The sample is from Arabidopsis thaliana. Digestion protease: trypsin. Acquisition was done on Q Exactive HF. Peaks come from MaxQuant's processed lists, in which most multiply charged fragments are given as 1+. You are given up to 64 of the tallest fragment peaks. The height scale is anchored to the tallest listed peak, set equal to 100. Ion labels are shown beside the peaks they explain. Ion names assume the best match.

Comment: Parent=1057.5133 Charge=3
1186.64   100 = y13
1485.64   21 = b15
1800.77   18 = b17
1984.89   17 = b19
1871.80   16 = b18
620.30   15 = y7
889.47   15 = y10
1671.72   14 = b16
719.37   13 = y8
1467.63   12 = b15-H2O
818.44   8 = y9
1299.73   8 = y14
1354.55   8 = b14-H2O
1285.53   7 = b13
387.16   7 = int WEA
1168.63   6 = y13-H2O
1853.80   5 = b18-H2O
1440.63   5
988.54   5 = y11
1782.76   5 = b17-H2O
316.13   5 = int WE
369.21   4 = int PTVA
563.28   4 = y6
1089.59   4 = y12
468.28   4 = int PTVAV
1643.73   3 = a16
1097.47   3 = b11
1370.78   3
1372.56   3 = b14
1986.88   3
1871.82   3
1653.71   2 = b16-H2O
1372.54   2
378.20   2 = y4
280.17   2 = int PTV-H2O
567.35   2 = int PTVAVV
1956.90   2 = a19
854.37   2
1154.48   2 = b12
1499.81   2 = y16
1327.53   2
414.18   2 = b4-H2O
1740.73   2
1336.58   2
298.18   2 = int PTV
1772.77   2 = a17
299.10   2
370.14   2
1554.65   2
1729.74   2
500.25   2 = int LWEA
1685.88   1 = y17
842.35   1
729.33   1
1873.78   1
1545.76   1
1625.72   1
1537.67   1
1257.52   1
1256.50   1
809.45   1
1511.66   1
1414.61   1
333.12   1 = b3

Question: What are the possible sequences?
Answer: AC[Carbamidomethyl]TVLGDHGGEGMSLWEALPTVAVVGGQSSGK
Confidence: 99%

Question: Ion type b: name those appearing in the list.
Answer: b3, b11, b12, b13, b14, b15, b16, b17, b18 and b19.